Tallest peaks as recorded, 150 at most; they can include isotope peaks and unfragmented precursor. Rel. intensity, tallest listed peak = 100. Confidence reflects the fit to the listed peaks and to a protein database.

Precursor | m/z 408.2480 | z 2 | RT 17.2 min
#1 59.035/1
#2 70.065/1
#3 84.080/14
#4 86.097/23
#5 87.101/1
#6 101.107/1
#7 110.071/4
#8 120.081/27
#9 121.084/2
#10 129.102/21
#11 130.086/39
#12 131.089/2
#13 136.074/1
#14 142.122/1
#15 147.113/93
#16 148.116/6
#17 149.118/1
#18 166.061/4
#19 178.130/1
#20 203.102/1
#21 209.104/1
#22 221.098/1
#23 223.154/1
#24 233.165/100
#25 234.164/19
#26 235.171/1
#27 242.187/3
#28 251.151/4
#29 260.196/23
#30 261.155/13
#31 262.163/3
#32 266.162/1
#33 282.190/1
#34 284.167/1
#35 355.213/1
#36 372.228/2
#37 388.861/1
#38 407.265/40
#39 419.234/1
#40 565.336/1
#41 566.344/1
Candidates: {"IHPLAHK": "85%", "anything else": "15%"}
Mods: none
Chemical formula: C38H62N12O8
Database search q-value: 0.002
Protein match: Capsular polysaccharide biosynthesis protein, putative (SPD_1619, A0A0H2ZN23)
Precursor neutral mass: 814.481 Da
Fragment ions:
mz,ion
147.113,y1
130.086,y1-NH3
86.097,imm. L/I
129.102,y1-H2O
84.080,imm. K-NH3
148.116,y1 13C
110.071,imm. H
251.151,b2
131.089,y1-NH3 13C
565.336,y5
284.167,y2
223.154,a2
87.101,imm. L/I 13C
266.162,y2-H2O
101.107,imm. K
149.118,y1 13C2
355.213,y3
209.104,int(AH)
566.344,y5 13C
70.065,imm. P

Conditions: Species in the dataset: Streptococcus pneumoniae TIGR4 and Streptococcus pneumoniae D39. Experimental condition: strain: D39; genotype: wild type; material: cell lysate; extract: size-exclusion fractions 4-5, >10 kDa, SDS-PAGE band. The digestion used trypsin. The data come from Q Exactive HF.